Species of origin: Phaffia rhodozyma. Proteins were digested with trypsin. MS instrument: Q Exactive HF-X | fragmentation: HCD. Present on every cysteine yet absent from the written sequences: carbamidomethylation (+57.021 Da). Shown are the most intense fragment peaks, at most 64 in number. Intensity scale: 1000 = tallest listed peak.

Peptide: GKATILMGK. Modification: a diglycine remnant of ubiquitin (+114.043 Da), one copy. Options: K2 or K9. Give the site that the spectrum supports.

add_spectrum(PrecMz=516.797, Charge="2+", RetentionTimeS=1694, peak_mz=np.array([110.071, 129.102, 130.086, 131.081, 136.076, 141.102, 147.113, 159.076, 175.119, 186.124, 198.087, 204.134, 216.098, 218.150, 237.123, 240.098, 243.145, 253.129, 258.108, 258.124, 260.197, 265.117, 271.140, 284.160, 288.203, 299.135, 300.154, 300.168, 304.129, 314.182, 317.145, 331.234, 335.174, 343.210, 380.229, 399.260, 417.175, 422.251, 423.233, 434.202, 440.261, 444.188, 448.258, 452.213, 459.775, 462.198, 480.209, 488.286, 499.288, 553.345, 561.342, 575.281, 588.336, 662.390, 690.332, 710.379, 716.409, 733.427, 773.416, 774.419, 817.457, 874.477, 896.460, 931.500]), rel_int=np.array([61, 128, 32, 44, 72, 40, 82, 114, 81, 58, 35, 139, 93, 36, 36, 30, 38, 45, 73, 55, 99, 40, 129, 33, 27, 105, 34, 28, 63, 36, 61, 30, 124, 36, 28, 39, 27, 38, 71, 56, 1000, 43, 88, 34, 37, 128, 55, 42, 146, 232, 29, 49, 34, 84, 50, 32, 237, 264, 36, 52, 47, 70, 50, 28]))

So it is K2: GK[+114.0429]ATILMGK. y2+ at 204.134, y3+ at 335.174 and y7+ at 733.427 can be matched with the modification on K2, but not with it on K9.

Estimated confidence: 99%
Ions assigned:
m/z 733.427: y7+
m/z 204.134: y2+
m/z 129.102: y1-H2O+
m/z 335.174: y3+
m/z 448.258: y4+
m/z 662.390: y6+
m/z 147.113: y1+
m/z 186.124: y2-H2O+
m/z 488.286: y8++
m/z 399.260: internal ATIL
m/z 343.210: a3+
m/z 130.086: y1-NH3+
m/z 561.342: y5+
m/z 300.168: b2+
Likely also present: TGGTYIPPAR/2 at m/z 516.78, with b2+ 159.076, y1+ 175.119, b3+ 216.098, b4+ 317.145, y4+ 440.261, b5+ 480.209, y5+ 553.345, y6+ 716.409, y7+ 817.457, y8+ 874.477, y9+ 931.500